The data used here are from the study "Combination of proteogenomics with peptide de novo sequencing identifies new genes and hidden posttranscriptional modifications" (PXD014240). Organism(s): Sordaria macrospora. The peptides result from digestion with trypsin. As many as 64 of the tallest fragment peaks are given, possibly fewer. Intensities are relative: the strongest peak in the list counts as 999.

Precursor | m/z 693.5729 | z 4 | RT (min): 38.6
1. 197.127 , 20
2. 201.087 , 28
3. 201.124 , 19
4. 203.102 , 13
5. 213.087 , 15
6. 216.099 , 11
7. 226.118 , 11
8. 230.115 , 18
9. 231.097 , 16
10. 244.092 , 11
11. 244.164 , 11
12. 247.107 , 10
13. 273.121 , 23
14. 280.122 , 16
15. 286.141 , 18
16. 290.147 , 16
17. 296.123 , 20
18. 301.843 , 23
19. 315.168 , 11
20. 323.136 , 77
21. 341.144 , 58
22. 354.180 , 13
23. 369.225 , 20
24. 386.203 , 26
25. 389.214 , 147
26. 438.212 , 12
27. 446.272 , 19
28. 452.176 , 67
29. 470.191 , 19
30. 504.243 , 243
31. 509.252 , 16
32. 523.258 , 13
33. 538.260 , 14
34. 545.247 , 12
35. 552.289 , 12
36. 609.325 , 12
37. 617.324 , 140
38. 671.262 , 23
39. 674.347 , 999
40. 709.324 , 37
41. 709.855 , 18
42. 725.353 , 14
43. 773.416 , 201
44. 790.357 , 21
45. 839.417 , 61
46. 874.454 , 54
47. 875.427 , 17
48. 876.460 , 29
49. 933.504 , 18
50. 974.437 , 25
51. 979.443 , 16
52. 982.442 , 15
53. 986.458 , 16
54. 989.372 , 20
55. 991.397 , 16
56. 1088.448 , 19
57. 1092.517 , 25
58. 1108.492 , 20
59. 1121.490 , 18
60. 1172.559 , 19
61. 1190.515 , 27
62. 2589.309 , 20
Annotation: y6 = 674.347, y4 = 504.243, y7 = 773.416, y3 = 389.214, y5 = 617.324, b4-H2O = 341.144, y8 = 874.454, b2 = 201.087, b7-H2O = 671.262, y2-NH3 = 273.121, b10 = 989.372, internal TV = 201.124, b11 = 1088.448, b5-H2O = 470.191, a3 = 230.115, internal GLD = 286.141, y2 = 290.147, internal TE = 231.097, internal TE-H2O = 213.087, y15+++ = 538.260, internal TT = 203.102, internal ATHQ = 438.212, internal EN-CO = 216.099, internal EN = 244.092
Call: EAGTENSGDQVATHQAAETTVGLDVDR
Confidence: highly likely, 90%
Alternative assignments: none in contention
Molecular formula: C111H179N35O48
Theoretical neutral mass: 2770.2642 Da
Error: -0.6 ppm
Explained intensity: 72%
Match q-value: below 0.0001
Protein match: Uncharacterized protein (SMACR_01923, A0A8S8ZCA2)
Residues: 166-192
Protein's organism: Sordaria macrospora
Order taken from the database: E1-A2, G3-Q10, T13-T19, D26-R27